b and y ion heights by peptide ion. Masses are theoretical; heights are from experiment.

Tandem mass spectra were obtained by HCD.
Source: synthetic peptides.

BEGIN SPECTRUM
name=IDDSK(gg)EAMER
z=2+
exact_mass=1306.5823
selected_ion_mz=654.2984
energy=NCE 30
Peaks
175.119 | 220 y1
229.118 | 300 b2
304.162 | 230 y2
344.145 | 210 b3
431.177 | 60 b4
435.202 | 320 y3
439.213 | 160 y6²⁺
482.729 | 370 y7²⁺
502.721 | 30 b8²⁺
506.239 | 649 y4
540.243 | 310 y8²⁺
597.756 | 639 y9²⁺
635.282 | 999 y5
673.315 | 70 b5
802.358 | 50 b6
873.395 | 30 b7
877.420 | 410 y6
964.452 | 450 y7
1079.479 | 599 y8
1194.505 | 649 y9
END SPECTRUM

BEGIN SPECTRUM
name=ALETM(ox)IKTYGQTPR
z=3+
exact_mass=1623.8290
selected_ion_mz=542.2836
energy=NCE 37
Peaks
175.119 | 230 y1
185.128 | 270 b2
272.172 | 180 y2
373.219 | 80 y3
475.756 | 140 y8²⁺
501.278 | 70 y4
532.298 | 40 y9²⁺
558.299 | 380 y5
605.816 | 80 y10²⁺
656.340 | 190 y11²⁺
677.340 | 10 b12²⁺
720.861 | 120 y12²⁺
721.363 | 519 y6
777.403 | 10 y13²⁺
822.410 | 999 y7
950.505 | 549 y8
1063.589 | 210 y9
END SPECTRUM

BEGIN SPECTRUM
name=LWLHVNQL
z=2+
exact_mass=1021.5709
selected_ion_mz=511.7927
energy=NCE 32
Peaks
132.102 | 999 y1
300.171 | 779 b2
325.195 | 140 b5²⁺
550.314 | 440 b4
610.331 | 230 y5
649.382 | 350 b5
723.415 | 390 y6
763.425 | 719 b6
891.484 | 390 b7
909.494 | 240 y7
END SPECTRUM

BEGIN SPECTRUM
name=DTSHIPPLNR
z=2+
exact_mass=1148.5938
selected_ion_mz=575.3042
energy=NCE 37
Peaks
175.119 | 110 y1
441.173 | 270 b4
499.299 | 80 y4
554.257 | 50 b5
596.352 | 999 y5
709.436 | 160 y6
846.494 | 30 y7
933.526 | 20 y8
END SPECTRUM

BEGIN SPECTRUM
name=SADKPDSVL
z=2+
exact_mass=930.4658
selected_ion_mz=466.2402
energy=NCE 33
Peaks
132.102 | 999 y1
159.076 | 240 b2
274.103 | 70 b3
402.198 | 70 b4
530.282 | 100 y5
658.377 | 70 y6
701.310 | 659 b7
773.404 | 190 y7
800.378 | 230 b8
END SPECTRUM

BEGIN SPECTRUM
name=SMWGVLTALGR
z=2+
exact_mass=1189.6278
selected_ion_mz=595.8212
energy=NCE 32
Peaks
175.119 | 50 y1
219.080 | 90 b2
232.140 | 100 y2
345.224 | 90 y3
405.159 | 60 b3
416.262 | 190 y4
462.181 | 240 b4
486.785 | 40 y9²⁺
517.309 | 460 y5
561.249 | 80 b5
630.393 | 899 y6
674.333 | 10 b6
729.462 | 260 y7
786.483 | 999 y8
972.562 | 519 y9
END SPECTRUM

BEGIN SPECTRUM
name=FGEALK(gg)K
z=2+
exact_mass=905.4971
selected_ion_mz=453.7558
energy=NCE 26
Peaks
147.113 | 100 y1
205.097 | 460 b2
334.140 | 210 b3
351.711 | 30 y5²⁺
380.222 | 30 y6²⁺
389.251 | 240 y2
405.177 | 100 b4
502.335 | 310 y3
518.261 | 30 b5
573.372 | 569 y4
702.414 | 519 y5
759.436 | 999 y6
END SPECTRUM

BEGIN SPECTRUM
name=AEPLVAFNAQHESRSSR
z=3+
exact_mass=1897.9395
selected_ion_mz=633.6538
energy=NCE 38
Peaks
175.119 | 120 y1
201.087 | 130 b2
262.151 | 30 y2
296.662 | 10 y5²⁺
298.140 | 60 b3
349.183 | 40 y3
411.224 | 20 b4
429.712 | 40 y7²⁺
493.742 | 30 y8²⁺
529.260 | 70 y9²⁺
586.282 | 150 y10²⁺
592.316 | 70 y5
659.816 | 340 y11²⁺
695.335 | 889 y12²⁺
721.359 | 30 y6
744.869 | 999 y13²⁺
801.411 | 410 y14²⁺
849.937 | 360 y15²⁺
858.418 | 30 y7
986.476 | 10 y8
1057.513 | 10 y9
1171.556 | 10 y10
END SPECTRUM

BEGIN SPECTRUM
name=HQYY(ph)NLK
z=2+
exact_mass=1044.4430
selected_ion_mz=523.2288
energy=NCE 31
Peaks
147.113 | 629 y1
260.197 | 180 y2
266.125 | 749 b2
336.613 | 50 b4²⁺
374.240 | 140 y3
393.634 | 10 b5²⁺
429.188 | 220 b3
450.176 | 20 b6²⁺
454.699 | 30 y6²⁺
617.269 | 210 y4
672.218 | 180 b4
780.333 | 999 y5
786.261 | 789 b5
899.345 | 400 b6
908.391 | 170 y6
END SPECTRUM